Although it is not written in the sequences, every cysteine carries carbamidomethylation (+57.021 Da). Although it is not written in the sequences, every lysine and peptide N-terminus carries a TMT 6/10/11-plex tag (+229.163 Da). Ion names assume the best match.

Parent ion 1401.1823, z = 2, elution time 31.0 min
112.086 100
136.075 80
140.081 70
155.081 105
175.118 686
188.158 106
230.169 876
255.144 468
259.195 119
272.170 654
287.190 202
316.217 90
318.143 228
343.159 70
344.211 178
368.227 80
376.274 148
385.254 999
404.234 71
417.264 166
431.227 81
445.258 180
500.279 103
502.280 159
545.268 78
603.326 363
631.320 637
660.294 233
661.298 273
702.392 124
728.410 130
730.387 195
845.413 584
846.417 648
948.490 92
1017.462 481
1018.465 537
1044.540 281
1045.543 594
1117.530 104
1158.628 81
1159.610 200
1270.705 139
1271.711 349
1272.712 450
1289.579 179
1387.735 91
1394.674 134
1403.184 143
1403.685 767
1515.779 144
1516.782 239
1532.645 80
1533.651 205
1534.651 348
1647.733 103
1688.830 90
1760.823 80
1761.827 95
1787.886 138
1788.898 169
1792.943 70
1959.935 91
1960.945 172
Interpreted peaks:
- y1, 175.12
- y2, 272.17
- y3, 385.25
- y4, 500.28
- y9, 1044.54
- y11, 1270.71
- b1, 287.19
- b2, 344.21
- b3, 445.26
- b4, 502.28
- b5, 631.32
- b6, 730.39
- y2-NH3, 255.14
- y3-NH3, 368.23
- a1, 259.20
- a2, 316.22
- a3, 417.26
- a5, 603.33
- a6, 702.39
- int(PGY), 318.14
- int(EVN), 343.16
- int(LPGY), 431.23
- int(PGYLN), 545.27
- int(PGYLND), 660.29
- imm(R-NH3), 112.09
- imm(Y), 136.08
- intact tag, 230.17
Likeliest peptide: GGTGEVNGDVGDEDLLPGYLNDIPR
Reliability: 0.99
Modifications: only the fixed ones | Matched intensity: 48% | Bonds covered: 12 of 24 | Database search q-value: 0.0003

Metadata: For digestion, trypsin was used. Ion dissociation was performed by HCD.